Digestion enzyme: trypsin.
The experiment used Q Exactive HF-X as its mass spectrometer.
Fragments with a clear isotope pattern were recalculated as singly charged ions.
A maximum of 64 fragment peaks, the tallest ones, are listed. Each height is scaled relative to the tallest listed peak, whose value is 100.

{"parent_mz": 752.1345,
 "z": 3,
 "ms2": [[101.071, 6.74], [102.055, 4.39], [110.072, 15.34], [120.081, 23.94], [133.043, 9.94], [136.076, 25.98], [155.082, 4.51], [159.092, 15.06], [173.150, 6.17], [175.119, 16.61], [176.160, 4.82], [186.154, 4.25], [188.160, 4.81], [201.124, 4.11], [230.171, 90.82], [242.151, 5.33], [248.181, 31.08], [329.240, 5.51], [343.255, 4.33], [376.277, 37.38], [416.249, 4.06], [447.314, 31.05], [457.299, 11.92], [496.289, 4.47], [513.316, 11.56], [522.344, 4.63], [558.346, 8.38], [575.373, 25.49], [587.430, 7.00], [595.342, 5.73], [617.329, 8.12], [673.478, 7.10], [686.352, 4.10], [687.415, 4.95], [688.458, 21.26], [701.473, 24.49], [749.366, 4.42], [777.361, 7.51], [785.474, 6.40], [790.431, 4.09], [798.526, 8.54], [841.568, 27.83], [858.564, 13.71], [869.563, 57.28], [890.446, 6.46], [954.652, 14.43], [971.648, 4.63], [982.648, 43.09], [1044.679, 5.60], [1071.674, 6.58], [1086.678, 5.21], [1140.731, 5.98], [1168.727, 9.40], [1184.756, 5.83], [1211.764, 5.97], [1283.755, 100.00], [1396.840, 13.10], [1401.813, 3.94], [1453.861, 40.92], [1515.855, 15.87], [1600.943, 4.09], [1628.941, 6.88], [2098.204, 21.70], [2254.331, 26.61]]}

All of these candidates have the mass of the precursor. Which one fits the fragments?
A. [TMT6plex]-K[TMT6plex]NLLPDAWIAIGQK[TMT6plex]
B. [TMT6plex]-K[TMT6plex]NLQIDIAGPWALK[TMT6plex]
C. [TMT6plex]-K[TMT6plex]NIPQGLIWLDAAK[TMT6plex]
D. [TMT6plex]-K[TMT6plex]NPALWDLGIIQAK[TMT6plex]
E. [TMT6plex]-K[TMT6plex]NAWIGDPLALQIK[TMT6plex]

Answer: D
Count of matched b and y ions: 6 for A, 3 for B, 4 for C, 16 for D and 5 for E.

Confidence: 0.99
Explained peaks: 1283.755 -> b(7) | 230.171 -> whole tag | 869.563 -> b(4) | 982.648 -> b(5) | 1453.861 -> b(9) | 376.277 -> y(1) | 447.314 -> y(2) | 841.568 -> a(4) | 575.373 -> y(3) | 701.473 -> b(2) | 688.458 -> y(4) | 159.092 -> immonium W | 954.652 -> a(5) | 858.564 -> y(6) | 1396.840 -> b(8) | 1168.727 -> b(6) | 798.526 -> b(3) | 558.346 -> y(3)-17 | 673.478 -> a(2) | 587.430 -> b(1) | 101.071 -> immonium Q | 1140.731 -> a(6) | 242.151 -> internal-IQ | 1086.678 -> y(8) | 971.648 -> y(7)